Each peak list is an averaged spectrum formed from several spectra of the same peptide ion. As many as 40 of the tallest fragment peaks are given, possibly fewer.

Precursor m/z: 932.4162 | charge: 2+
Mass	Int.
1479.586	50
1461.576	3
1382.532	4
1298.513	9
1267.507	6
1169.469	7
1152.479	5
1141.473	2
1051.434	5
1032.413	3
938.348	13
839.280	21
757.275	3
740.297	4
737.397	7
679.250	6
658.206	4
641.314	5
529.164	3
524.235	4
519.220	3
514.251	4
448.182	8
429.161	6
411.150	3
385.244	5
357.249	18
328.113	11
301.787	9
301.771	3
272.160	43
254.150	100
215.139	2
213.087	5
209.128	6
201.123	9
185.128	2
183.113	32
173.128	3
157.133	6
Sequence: LSALPDDTLVC[Carbamidomethyl]C[Carbamidomethyl]AHEY, 0.99
Elemental formula: C79H122N20O28S2
Monoisotopic mass: 1862.8179 Da
Intensity explained: 86%
Bonds covered: 12 of 15
Source protein: Hydroxyacylglutathione hydrolase GloB (gloB, P0AC84)
Organism: Escherichia coli
Residues whose order the peaks leave open: L1-S2, H14-Y16
Peak labels:
- internal AL-CO, 157.133
- a_2, 173.128
- b_2-H2O, 183.113
- internal AL, 185.128
- b_2, 201.123
- internal PD, 213.087
- internal TL, 215.139
- b_3-H2O, 254.150
- b_3, 272.160
- internal PDD, 328.113
- a_4, 357.249
- b_4, 385.244
- internal PDDT, 429.161
- y_3, 448.182
- y_4, 519.220
- internal C[Carbamidomethyl]C[Carbamidomethyl]AH, 529.164
- internal PDDTLV, 641.314
- y_5, 679.250
- y_12^2+, 740.297
- y_6, 839.280
- y_7, 938.348
- y_8, 1051.434
- y_9, 1152.479
- y_10, 1267.507
- y_11, 1382.532
- y_12-H2O, 1461.576
- y_12, 1479.586

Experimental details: This sample is of Escherichia coli origin. Tandem mass spectra were obtained by HCD.